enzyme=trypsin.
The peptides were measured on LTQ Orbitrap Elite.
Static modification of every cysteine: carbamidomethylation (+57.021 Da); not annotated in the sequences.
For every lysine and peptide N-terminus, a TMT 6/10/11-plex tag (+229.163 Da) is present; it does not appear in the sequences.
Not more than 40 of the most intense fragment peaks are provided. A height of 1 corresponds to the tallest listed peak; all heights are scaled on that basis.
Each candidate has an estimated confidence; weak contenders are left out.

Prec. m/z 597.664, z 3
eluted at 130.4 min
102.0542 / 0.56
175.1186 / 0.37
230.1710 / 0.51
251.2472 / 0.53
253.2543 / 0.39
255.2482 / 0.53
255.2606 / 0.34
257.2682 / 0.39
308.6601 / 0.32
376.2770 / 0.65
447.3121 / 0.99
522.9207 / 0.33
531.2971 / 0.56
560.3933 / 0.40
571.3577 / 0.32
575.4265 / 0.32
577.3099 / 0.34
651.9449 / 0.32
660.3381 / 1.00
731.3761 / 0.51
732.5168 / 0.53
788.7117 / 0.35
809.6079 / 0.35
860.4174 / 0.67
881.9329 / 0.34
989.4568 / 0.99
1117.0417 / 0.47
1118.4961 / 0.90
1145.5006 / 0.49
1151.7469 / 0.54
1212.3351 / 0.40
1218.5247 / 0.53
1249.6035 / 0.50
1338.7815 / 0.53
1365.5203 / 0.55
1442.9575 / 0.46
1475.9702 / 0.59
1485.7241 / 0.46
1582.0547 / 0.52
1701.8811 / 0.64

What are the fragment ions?
- 102.0542: immonium E
- 230.1710: whole tag
- 376.2770: y1
- 447.3121: y2
- 531.2971: b3
- 560.3933: y3
- 660.3381: b4
- 731.3761: b5
- 860.4174: b6
- 989.4568: b7
- 1118.4961: b8

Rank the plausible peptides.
{"TAEEAEEELLAK": "99%"}

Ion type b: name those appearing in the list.
b3, b4, b5, b6, b7 and b8.

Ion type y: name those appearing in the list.
y1, y2 and y3.

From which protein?
Cilia- and flagella-associated protein 36 (MGAL_10B016340, A0A8B6C0Q6), residues 147 to 158.

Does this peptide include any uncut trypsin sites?
None present.